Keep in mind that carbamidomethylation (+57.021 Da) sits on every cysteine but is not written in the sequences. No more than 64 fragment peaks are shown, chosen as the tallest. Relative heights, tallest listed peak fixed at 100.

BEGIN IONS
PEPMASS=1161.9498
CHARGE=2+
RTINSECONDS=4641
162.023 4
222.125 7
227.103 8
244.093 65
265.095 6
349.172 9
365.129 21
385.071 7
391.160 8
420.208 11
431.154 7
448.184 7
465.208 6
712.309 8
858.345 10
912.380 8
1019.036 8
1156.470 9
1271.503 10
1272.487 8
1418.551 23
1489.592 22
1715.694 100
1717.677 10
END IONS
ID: DQFGCPEAFDEDAEYEASDK
ID confidence: 99%
Close rivals: nothing close
Modifications: only the fixed ones
Formula: C98H135N23O41S
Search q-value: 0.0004
Order taken from the database: D1-Q2, P6-E7, E11-D12, A13-E14, Y15-E16, S18-K20
Assignments:
  349.172 y3
  420.208 y4
  712.309 y6
  912.380 y8
  1156.470 y10
  1271.503 y11
  1418.551 y12
  1489.592 y13
  1715.694 y15
  858.345 y15 2+
  244.093 b2
  391.160 b3
  448.184 b4
  431.154 b4-NH3
  227.103 int(PE)
  365.129 int(FGC)

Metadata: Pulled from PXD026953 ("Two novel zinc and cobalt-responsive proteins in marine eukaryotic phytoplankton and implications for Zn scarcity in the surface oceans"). Sample details: organism: Thalassiosira pseudonana; strain: CCMP1335; material: whole cells; treatment: cobalt added (no zinc); time: log phase; medium: EDTA-buffered trace metal seawater medium. Proteins were digested with trypsin. Recorded on Q Exactive.